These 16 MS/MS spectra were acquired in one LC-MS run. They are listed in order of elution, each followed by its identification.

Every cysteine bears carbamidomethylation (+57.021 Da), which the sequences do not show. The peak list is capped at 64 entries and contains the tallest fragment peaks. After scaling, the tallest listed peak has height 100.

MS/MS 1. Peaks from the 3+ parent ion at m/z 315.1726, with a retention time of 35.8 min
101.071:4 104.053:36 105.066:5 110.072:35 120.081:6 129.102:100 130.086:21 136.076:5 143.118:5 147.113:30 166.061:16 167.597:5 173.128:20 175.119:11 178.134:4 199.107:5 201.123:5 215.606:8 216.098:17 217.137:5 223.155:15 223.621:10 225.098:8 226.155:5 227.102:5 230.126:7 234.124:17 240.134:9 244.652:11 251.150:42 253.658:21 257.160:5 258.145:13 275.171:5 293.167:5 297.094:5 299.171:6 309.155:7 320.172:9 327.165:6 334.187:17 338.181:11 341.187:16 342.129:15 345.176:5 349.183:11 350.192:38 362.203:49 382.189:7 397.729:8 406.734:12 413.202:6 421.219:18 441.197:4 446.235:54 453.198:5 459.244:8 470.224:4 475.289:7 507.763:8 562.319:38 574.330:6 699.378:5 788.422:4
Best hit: MLHSISQK, probability 99%
Matched intensity: 50%; Observed mass: 942.496 Da
Ion assignments: 101.071 (Q immonium) | 104.053 (M immonium) | 110.072 (H immonium) | 129.102 (y1-H2O) | 130.086 (y1-NH3) | 147.113 (y1) | 217.137 (a2) | 257.160 (y2-H2O) | 258.145 (y2-NH3) | 275.171 (y2) | 320.172 (internal LHS-H2O) | 338.181 (internal LHS) | 341.187 (y6-H2O++) | 345.176 (y3-NH3) | 350.192 (y6++) | 362.203 (y3) | 382.189 (b3) | 397.729 (y7-H2O++) | 406.734 (y7++) | 475.289 (y4) | 562.319 (y5) | 699.378 (y6)

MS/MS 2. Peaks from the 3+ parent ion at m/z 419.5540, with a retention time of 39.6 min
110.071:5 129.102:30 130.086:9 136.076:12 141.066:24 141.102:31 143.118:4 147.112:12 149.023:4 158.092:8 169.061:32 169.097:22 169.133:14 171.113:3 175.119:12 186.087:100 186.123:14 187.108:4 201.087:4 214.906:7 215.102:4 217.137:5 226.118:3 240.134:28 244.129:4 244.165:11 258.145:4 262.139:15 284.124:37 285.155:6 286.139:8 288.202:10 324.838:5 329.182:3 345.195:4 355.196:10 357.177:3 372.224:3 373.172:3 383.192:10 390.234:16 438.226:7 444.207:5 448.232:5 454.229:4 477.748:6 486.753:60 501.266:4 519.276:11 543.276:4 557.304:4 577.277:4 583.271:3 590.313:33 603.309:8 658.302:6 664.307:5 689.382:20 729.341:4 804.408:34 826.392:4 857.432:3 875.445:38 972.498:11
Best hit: ANVPADVAEKDK, probability 99%
Matched intensity: 79%; Observed mass: 1255.640 Da
Ion assignments: 129.102 (y1-H2O) | 130.086 (y1-NH3) | 141.102 (internal PA-CO) | 143.118 (internal VA-CO) | 147.112 (y1) | 158.092 (a2) | 169.061 (b2-NH3) | 169.097 (internal PA) | 171.113 (internal VA) | 186.087 (b2) | 187.108 (y3-NH3++) | 201.087 (internal AE) | 215.102 (internal DV) | 240.134 (internal EK-H2O) | 244.129 (y2-H2O) | 258.145 (internal EK) | 262.139 (y2) | 284.124 (internal PAD) | 285.155 (b3) | 286.139 (internal ADV) | 324.838 (y9+++) | 329.182 (internal AEK) | 345.195 (y6++) | 357.177 (internal ADVA) | 372.224 (y3-H2O) | 373.172 (internal EKD) | 383.192 (internal VPAD) | 390.234 (y3) | 438.226 (y8++) | 444.207 (internal AEKD) | 454.229 (internal PADVA) | 477.748 (y9-H2O++) | 486.753 (y9++) | 501.266 (y4-H2O) | 519.276 (y4) | 583.271 (internal PADVAE) | 590.313 (y5) | 689.382 (y6) | 804.408 (y7) | 857.432 (y8-H2O) | 875.445 (y8) | 972.498 (y9)

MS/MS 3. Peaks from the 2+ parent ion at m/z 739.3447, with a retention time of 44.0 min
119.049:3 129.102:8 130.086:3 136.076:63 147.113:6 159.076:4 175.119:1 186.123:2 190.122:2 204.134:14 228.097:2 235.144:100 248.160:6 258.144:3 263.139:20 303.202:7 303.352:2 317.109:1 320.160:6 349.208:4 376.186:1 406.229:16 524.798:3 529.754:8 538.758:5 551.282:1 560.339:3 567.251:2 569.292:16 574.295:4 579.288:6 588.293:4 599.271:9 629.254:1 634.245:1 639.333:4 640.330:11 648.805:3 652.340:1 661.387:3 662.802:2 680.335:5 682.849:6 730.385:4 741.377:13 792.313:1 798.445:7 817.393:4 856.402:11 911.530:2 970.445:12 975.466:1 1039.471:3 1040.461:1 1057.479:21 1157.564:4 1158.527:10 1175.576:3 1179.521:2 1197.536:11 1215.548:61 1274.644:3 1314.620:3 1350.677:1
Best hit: YVGTSNDTAYGTTK, probability 99%
Matched intensity: 77%; Observed mass: 1476.675 Da
Ion assignments: 129.102 (y1-H2O) | 130.086 (y1-NH3) | 136.076 (Y immonium) | 147.113 (y1) | 159.076 (internal GT) | 235.144 (a2) | 248.160 (y2) | 263.139 (b2) | 317.109 (internal SND) | 320.160 (b3) | 349.208 (y3) | 406.229 (y4) | 551.282 (y5-H2O) | 569.292 (y5) | 599.271 (y12-H2O++) | 640.330 (y6) | 648.805 (y13-H2O++) | 741.377 (y7) | 856.402 (y8) | 970.445 (y9) | 1039.471 (y10-H2O) | 1040.461 (y10-NH3) | 1057.479 (y10) | 1158.527 (y11) | 1197.536 (y12-H2O) | 1215.548 (y12) | 1314.620 (y13)
Further peaks fit a co-eluting peptide: LSGGDHLHTGTVVGK, 2+, precursor 739.39. Ions: 204.134 (y2) | 258.144 (b3) | 303.202 (y3) | 560.339 (y6) | 567.251 (b6) | 661.387 (y7) | 680.335 (b7) | 798.445 (y8) | 817.393 (b8) | 911.530 (y9) | 975.466 (b10) | 1175.576 (b12) | 1274.644 (b13)

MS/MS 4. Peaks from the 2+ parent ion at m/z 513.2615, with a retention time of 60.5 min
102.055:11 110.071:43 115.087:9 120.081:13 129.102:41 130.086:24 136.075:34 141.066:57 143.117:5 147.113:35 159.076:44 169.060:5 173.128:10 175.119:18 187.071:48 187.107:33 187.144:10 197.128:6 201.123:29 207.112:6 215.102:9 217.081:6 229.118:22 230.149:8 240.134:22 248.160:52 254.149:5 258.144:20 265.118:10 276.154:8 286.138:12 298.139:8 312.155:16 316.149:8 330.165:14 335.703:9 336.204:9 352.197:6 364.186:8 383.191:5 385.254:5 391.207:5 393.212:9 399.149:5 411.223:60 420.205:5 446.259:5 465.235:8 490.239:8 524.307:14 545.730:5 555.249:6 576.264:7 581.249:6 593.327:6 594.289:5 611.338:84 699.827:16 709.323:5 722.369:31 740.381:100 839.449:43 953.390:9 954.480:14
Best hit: ADVESLYTK, probability 99%
Matched intensity: 73%; Observed mass: 1024.508 Da
Ion assignments: 102.055 (E immonium) | 129.102 (y1-H2O) | 130.086 (y1-NH3) | 136.075 (Y immonium) | 147.113 (y1) | 159.076 (a2) | 169.060 (b2-H2O) | 173.128 (internal SL-CO) | 187.071 (b2) | 187.107 (internal DV-CO) | 201.123 (internal SL) | 215.102 (internal DV) | 217.081 (internal ES) | 229.118 (internal VE) | 230.149 (y2-H2O) | 248.160 (y2) | 258.144 (a3) | 265.118 (internal YT) | 286.138 (b3) | 298.139 (internal VES-H2O) | 312.155 (internal ESL-H2O) | 316.149 (internal VES) | 330.165 (internal ESL) | 364.186 (internal SLY) | 393.212 (y3-H2O) | 411.223 (y3) | 465.235 (internal SLYT) | 524.307 (y4) | 593.327 (y5-H2O) | 611.338 (y5) | 722.369 (y6-H2O) | 740.381 (y6) | 839.449 (y7) | 954.480 (y8)

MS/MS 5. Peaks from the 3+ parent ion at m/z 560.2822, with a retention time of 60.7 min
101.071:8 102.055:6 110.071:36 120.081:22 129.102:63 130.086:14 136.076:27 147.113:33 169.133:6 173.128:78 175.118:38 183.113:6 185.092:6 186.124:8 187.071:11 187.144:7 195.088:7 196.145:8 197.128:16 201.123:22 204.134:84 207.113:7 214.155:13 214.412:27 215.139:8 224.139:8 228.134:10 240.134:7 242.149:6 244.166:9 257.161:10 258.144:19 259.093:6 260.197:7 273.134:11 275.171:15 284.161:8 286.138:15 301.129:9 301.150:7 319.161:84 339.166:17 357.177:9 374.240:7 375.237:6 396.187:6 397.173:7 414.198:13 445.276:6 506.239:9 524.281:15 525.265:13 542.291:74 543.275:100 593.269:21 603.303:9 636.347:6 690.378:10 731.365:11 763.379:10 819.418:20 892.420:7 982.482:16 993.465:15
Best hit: SLEEVKTEGISGGNMK, probability 90%
Matched intensity: 24%; Observed mass: 1677.825 Da
Ion assignments: 102.055 (E immonium) | 129.102 (y1-H2O) | 130.086 (y1-NH3) | 147.113 (y1) | 173.128 (a2) | 183.113 (b2-H2O) | 201.123 (b2) | 506.239 (y5) | 593.269 (y6) | 763.379 (y8) | 892.420 (y9) | 993.465 (y10)

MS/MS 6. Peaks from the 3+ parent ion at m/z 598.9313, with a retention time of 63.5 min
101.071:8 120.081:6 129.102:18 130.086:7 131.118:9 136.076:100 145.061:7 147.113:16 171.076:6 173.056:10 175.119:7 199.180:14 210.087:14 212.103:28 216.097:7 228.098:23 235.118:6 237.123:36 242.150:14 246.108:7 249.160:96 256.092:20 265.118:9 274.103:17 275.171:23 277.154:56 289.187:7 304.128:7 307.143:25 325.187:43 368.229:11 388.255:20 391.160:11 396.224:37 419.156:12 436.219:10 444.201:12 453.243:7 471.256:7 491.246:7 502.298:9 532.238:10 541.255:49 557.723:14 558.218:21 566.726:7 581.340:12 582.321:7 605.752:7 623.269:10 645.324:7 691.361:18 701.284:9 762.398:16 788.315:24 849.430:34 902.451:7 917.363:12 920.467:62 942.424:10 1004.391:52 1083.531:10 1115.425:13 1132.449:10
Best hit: DGTYLLQSESCPHCK, probability 99%
Matched intensity: 41%; Observed mass: 1793.772 Da
Ion assignments: 101.071 (Q immonium) | 129.102 (y1-H2O) | 130.086 (y1-NH3) | 136.076 (Y immonium) | 145.061 (a2) | 147.113 (y1) | 173.056 (b2) | 246.108 (a3) | 256.092 (b3-H2O) | 274.103 (b3) | 307.143 (y2) | 419.156 (b4-H2O) | 444.201 (y3) | 532.238 (b5-H2O) | 541.255 (y4) | 557.723 (y9-H2O++) | 558.218 (y9-NH3++) | 566.726 (y9++) | 623.269 (y10++) | 645.324 (b6-H2O) | 701.284 (y5) | 788.315 (y6) | 917.363 (y7) | 1004.391 (y8) | 1115.425 (y9-NH3) | 1132.449 (y9)

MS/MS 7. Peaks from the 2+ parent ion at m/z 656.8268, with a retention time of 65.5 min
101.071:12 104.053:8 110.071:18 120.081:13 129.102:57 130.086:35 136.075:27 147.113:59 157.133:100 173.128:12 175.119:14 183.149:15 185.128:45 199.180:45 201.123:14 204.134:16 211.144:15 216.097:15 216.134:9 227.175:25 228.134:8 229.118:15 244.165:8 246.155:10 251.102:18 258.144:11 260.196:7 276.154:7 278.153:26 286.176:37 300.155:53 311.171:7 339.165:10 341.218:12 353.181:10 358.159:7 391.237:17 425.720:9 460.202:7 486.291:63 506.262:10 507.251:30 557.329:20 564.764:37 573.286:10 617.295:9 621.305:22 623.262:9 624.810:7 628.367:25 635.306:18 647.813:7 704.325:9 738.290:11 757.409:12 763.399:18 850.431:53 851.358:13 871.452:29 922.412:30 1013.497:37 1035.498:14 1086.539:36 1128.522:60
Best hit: ALDYSKEDIMK, probability 99%
Matched intensity: 60%; Observed mass: 1311.639 Da
Ion assignments: 104.053 (M immonium) | 129.102 (y1-H2O) | 130.086 (y1-NH3) | 136.075 (Y immonium) | 147.113 (y1) | 157.133 (a2) | 185.128 (b2) | 201.123 (internal LD-CO) | 216.134 (internal SK) | 229.118 (internal LD) | 251.102 (internal YS) | 258.144 (internal KE) | 278.153 (y2) | 300.155 (b3) | 358.159 (internal EDI) | 391.237 (y3) | 425.720 (y7++) | 460.202 (internal SKED) | 506.262 (y4) | 507.251 (y8++) | 564.764 (y9++) | 617.295 (y5-H2O) | 621.305 (y10++) | 635.306 (y5) | 763.399 (y6) | 850.431 (y7) | 922.412 (b8) | 1013.497 (y8) | 1035.498 (b9) | 1128.522 (y9)

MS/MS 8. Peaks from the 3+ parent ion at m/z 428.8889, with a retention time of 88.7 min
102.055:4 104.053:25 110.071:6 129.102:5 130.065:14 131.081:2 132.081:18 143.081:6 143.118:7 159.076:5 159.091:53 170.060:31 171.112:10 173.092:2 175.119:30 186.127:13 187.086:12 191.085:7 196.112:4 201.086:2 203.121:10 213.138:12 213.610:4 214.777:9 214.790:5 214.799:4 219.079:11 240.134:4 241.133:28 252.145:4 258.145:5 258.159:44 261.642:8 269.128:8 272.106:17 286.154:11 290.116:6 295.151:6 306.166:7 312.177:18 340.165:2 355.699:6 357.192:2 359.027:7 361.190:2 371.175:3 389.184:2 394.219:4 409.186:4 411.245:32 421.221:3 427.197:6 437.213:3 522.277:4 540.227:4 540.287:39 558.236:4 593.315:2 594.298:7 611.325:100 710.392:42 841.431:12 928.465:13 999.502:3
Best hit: WVASMVAEVHR, probability 99%
Matched intensity: 72%; Observed mass: 1283.645 Da
Ion assignments: 102.055 (E immonium) | 104.053 (M immonium) | 110.071 (H immonium) | 131.081 (internal AS-CO) | 143.118 (internal VA-CO) | 159.076 (internal AS) | 159.091 (W immonium) | 171.112 (internal VA) | 173.092 (internal AE-CO) | 175.119 (y1) | 191.085 (internal SM-CO) | 201.086 (internal AE) | 219.079 (internal SM) | 240.134 (internal VAS-H2O) | 258.145 (internal VAS) | 258.159 (a2) | 261.642 (y4-H2O++) | 272.106 (internal ASM-H2O) | 286.154 (b2) | 290.116 (internal ASM) | 295.151 (y2-NH3) | 306.166 (y5++) | 312.177 (y2) | 355.699 (y6++) | 357.192 (b3) | 389.184 (internal VASM) | 394.219 (y3-NH3) | 411.245 (y3) | 421.221 (y7++) | 437.213 (internal AEVH) | 522.277 (y4-H2O) | 540.287 (y4) | 593.315 (y5-H2O) | 594.298 (y5-NH3) | 611.325 (y5) | 710.392 (y6) | 841.431 (y7) | 928.465 (y8) | 999.502 (y9)

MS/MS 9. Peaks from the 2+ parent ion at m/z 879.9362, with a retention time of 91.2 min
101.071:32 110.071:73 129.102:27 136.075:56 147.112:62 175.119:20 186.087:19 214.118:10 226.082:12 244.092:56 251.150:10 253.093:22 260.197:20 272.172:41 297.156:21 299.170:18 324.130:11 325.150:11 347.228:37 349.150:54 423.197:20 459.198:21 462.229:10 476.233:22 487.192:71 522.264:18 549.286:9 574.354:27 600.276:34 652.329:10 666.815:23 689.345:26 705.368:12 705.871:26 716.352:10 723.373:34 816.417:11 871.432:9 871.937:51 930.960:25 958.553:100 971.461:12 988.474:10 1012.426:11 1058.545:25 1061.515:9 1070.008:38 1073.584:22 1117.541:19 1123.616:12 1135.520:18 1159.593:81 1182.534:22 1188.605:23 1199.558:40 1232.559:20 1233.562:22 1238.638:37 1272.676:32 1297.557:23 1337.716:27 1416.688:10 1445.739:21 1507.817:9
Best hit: DAYHITGNVVNVAEEK, probability 99%
Matched intensity: 32%; Observed mass: 1757.858 Da
Ion assignments: 110.071 (H immonium) | 129.102 (y1-H2O) | 136.075 (Y immonium) | 147.112 (y1) | 459.198 (a4) | 476.233 (y4) | 487.192 (b4) | 600.276 (b5) | 689.345 (y6) | 705.368 (y13++) | 971.461 (b9) | 1058.545 (y10) | 1159.593 (y11) | 1272.676 (y12)

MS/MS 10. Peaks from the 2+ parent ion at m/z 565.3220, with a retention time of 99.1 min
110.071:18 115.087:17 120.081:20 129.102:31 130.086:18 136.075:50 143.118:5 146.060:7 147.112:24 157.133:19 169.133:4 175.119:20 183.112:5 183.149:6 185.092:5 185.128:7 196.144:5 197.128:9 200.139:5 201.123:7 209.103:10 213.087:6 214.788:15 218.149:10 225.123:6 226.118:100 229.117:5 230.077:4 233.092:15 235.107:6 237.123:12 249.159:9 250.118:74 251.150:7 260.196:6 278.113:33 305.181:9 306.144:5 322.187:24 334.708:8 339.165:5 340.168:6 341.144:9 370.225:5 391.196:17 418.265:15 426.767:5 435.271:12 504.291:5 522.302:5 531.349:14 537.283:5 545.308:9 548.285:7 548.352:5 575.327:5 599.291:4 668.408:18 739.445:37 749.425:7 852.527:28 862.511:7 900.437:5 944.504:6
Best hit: NYIAHILSAK, probability 99%
Matched intensity: 57%; Observed mass: 1128.629 Da
Ion assignments: 110.071 (H immonium) | 129.102 (y1-H2O) | 130.086 (y1-NH3) | 136.075 (Y immonium) | 147.112 (y1) | 157.133 (internal IA-CO) | 185.128 (internal IA) | 200.139 (y2-H2O) | 201.123 (y2-NH3) | 209.103 (internal AH) | 218.149 (y2) | 250.118 (a2) | 251.150 (internal HI) | 278.113 (b2) | 305.181 (y3) | 322.187 (internal IAH) | 334.708 (y6++) | 370.225 (y7++) | 391.196 (b3) | 418.265 (y4) | 426.767 (y8++) | 435.271 (internal IAHI) | 531.349 (y5) | 599.291 (b5) | 668.408 (y6) | 739.445 (y7) | 852.527 (y8)

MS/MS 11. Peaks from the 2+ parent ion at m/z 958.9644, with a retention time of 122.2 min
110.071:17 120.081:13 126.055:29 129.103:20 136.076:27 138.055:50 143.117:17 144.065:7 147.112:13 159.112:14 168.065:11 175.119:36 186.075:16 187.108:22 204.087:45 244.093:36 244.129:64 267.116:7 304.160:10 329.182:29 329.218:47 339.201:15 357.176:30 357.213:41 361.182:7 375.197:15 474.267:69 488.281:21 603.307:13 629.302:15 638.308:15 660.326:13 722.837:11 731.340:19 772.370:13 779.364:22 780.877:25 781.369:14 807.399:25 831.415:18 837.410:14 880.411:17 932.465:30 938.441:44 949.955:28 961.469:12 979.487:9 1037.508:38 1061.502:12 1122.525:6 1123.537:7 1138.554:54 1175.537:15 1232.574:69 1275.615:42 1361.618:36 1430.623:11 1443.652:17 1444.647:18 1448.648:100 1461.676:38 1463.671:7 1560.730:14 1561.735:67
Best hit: AGDIVGEHTVMFADIGER, probability 99%
Matched intensity: 46%; Observed mass: 1915.914 Da
Ion assignments: 110.071 (H immonium) | 120.081 (F immonium) | 175.119 (y1) | 244.093 (b3) | 304.160 (y2) | 329.182 (a4) | 357.176 (b4) | 361.182 (y3) | 474.267 (y4) | 629.302 (b12++) | 638.308 (y11++) | 660.326 (y6) | 722.837 (y13-NH3++) | 731.340 (y13++) | 772.370 (y14-NH3++) | 779.364 (b8) | 780.877 (y14++) | 807.399 (y7) | 837.410 (y15++) | 880.411 (b9) | 938.441 (y8) | 949.955 (prec-H2O++) | 961.469 (b10-H2O) | 979.487 (b10) | 1037.508 (y9) | 1138.554 (y10) | 1275.615 (y11) | 1443.652 (b14) | 1444.647 (y13-NH3) | 1461.676 (y13) | 1560.730 (y14)

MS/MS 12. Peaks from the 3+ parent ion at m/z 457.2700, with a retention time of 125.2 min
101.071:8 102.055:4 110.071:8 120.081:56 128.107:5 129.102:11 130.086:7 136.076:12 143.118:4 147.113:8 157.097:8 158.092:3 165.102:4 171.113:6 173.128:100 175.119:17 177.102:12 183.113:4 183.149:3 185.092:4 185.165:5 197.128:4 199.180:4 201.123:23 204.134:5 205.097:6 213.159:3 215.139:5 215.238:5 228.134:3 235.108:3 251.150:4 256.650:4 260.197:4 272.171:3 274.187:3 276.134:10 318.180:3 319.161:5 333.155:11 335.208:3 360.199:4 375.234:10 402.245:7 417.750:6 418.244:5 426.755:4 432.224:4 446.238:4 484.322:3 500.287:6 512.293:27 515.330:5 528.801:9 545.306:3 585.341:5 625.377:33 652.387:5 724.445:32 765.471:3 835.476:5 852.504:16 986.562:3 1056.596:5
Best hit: SILGFQVIHTVR, probability 99%
Matched intensity: 77%; Observed mass: 1368.788 Da
Ion assignments: 101.071 (Q immonium) | 110.071 (H immonium) | 120.081 (F immonium) | 143.118 (internal LG-CO) | 158.092 (y1-NH3) | 171.113 (internal LG) | 173.128 (a2) | 175.119 (y1) | 177.102 (internal GF-CO) | 183.113 (b2-H2O) | 185.165 (internal VI-CO) | 201.123 (b2) | 205.097 (internal GF) | 213.159 (internal VI) | 228.134 (internal QV) | 251.150 (internal IH) | 256.650 (y4++) | 274.187 (y2) | 276.134 (internal FQ) | 318.180 (internal LGF) | 333.155 (internal GFQ) | 375.234 (y3) | 417.750 (y7-H2O++) | 418.244 (y7-NH3++) | 426.755 (y7++) | 432.224 (internal GFQV) | 446.238 (internal LGFQ) | 500.287 (y8++) | 512.293 (y4) | 528.801 (y9++) | 585.341 (y10++) | 625.377 (y5) | 724.445 (y6) | 835.476 (y7-NH3) | 852.504 (y7) | 1056.596 (y9)

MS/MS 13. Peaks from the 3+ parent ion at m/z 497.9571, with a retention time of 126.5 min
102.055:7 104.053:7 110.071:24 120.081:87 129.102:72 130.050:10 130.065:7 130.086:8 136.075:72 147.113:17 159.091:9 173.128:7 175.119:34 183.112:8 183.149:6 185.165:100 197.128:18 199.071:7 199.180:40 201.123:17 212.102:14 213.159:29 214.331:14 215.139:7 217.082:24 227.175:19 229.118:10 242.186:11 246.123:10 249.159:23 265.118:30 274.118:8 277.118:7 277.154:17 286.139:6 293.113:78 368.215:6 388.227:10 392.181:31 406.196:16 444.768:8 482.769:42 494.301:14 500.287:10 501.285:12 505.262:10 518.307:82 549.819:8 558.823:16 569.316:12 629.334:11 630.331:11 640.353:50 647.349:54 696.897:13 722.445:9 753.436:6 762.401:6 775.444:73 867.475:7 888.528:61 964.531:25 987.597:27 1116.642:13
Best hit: VLYEVLKEPFVR, probability 99%
Matched intensity: 68%; Observed mass: 1490.849 Da
Ion assignments: 102.055 (E immonium) | 120.081 (F immonium) | 136.075 (Y immonium) | 175.119 (y1) | 185.165 (a2) | 201.123 (internal EV-CO) | 213.159 (b2) | 229.118 (internal EV) | 242.186 (internal LK) | 249.159 (internal LY-CO) | 265.118 (internal YE-CO) | 277.154 (internal LY) | 293.113 (internal YE) | 388.227 (y6++) | 392.181 (internal YEV) | 406.196 (internal LYE) | 444.768 (y7++) | 494.301 (y8++) | 501.285 (y4-NH3) | 505.262 (b4) | 518.307 (y4) | 549.819 (y9-H2O++) | 558.823 (y9++) | 629.334 (y5-H2O) | 640.353 (y10++) | 647.349 (y5) | 696.897 (y11++) | 775.444 (y6) | 888.528 (y7) | 987.597 (y8) | 1116.642 (y9)

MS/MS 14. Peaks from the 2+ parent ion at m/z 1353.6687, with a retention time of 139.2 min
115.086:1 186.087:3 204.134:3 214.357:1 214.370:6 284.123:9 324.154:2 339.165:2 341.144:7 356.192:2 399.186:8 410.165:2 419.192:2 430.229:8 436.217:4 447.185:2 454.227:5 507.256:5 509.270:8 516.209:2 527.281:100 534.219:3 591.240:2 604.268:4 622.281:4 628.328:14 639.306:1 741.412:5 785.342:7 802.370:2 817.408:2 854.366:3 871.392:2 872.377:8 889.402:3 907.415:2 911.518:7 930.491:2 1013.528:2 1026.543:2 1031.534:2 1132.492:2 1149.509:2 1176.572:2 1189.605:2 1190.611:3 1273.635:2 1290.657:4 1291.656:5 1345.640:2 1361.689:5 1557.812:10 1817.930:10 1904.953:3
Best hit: ANLGPADYSPYPVATYDGILTPPEGK, probability 98%
Matched intensity: 85%; Observed mass: 2705.323 Da
Ion assignments: 186.087 (b2) | 204.134 (y2) | 284.123 (internal PAD) | 324.154 (internal PPE) | 339.165 (b4-NH3) | 341.144 (internal GPAD) | 356.192 (b4) | 430.229 (y4) | 436.217 (b5-NH3) | 447.185 (internal PADY) | 507.256 (b6-NH3) | 509.270 (y5-H2O) | 527.281 (y5) | 534.219 (internal PADYS) | 622.281 (b7-NH3) | 628.328 (y6) | 639.306 (b7) | 741.412 (y7) | 785.342 (b8-NH3) | 802.370 (b8) | 871.392 (b9-H2O) | 872.377 (b9-NH3) | 889.402 (b9) | 911.518 (y9) | 1026.543 (y10) | 1132.492 (b11-NH3) | 1149.509 (b11) | 1189.605 (y11) | 1190.611 (y11 isotope) | 1273.635 (y12-NH3) | 1290.657 (y12) | 1291.656 (y12 isotope) | 1345.640 (b13) | 1361.689 (y13) | 1557.812 (y15) | 1817.930 (y17) | 1904.953 (y18)

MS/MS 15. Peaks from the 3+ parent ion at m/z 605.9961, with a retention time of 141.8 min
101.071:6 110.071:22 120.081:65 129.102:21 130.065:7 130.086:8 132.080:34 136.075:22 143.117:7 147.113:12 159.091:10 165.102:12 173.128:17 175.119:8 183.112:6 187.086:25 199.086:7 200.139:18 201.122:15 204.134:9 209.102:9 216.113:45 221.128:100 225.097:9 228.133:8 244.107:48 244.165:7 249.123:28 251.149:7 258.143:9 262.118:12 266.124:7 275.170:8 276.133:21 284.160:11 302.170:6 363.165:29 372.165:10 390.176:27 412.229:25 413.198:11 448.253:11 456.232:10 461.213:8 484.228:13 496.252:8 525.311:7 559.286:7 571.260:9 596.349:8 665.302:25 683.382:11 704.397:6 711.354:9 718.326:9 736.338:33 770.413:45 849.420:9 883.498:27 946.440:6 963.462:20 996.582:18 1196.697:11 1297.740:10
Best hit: GWFQTSLLLSSAIHQK, probability 99%
Matched intensity: 41%; Observed mass: 1814.966 Da
Ion assignments: 101.071 (Q immonium) | 110.071 (H immonium) | 120.081 (F immonium) | 129.102 (y1-H2O) | 130.086 (y1-NH3) | 147.113 (y1) | 159.091 (W immonium) | 216.113 (a2) | 244.107 (b2) | 258.143 (y2-NH3) | 275.170 (y2) | 284.160 (internal TSL-H2O) | 302.170 (internal TSL) | 412.229 (y3) | 525.311 (y4) | 596.349 (y5) | 683.382 (y6) | 704.397 (y13-H2O++) | 770.413 (y7) | 883.498 (y8) | 996.582 (y9) | 1196.697 (y11) | 1297.740 (y12)

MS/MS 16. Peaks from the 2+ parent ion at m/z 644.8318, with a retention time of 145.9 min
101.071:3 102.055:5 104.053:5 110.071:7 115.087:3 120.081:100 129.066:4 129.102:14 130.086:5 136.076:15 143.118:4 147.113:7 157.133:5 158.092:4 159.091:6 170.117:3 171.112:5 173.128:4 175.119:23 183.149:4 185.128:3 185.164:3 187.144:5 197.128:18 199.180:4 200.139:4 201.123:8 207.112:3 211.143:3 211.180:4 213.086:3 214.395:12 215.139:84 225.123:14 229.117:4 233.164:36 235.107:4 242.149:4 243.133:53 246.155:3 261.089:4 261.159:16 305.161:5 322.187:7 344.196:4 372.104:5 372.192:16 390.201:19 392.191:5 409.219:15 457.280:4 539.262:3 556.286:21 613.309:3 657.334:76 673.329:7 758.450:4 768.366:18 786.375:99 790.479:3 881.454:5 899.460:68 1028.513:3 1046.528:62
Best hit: ELFLETFSFR, probability 99%
Matched intensity: 79%; Observed mass: 1287.649 Da
Ion assignments: 102.055 (a1) | 120.081 (F immonium) | 158.092 (y1-NH3) | 175.119 (y1) | 207.112 (internal FS-CO) | 215.139 (a2) | 225.123 (b2-H2O) | 233.164 (internal LF-CO) | 235.107 (internal FS) | 243.133 (b2) | 261.159 (internal LF) | 305.161 (y2-NH3) | 322.187 (y2) | 372.192 (b3-H2O) | 390.201 (b3) | 392.191 (y3-NH3) | 409.219 (y3) | 539.262 (y4-NH3) | 556.286 (y4) | 657.334 (y5) | 768.366 (y6-H2O) | 786.375 (y6) | 881.454 (y7-H2O) | 899.460 (y7) | 1028.513 (y8-H2O) | 1046.528 (y8)

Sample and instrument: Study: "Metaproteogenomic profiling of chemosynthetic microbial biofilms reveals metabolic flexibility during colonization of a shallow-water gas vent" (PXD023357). Conditions of this sample: organism: microbial mat metagenome (Epsilon- and Gammaproteobacteria); material: filamentous microbial biofilm; setting: shallow-water marine gas vent, about 3 m depth; extract: total protein, Laemmli buffer and urea, in-gel trypsin digest; method: label-free nanoLC-MS/MS, C18, Q Exactive HF, data-dependent acquisition. Protease for the digest: trypsin.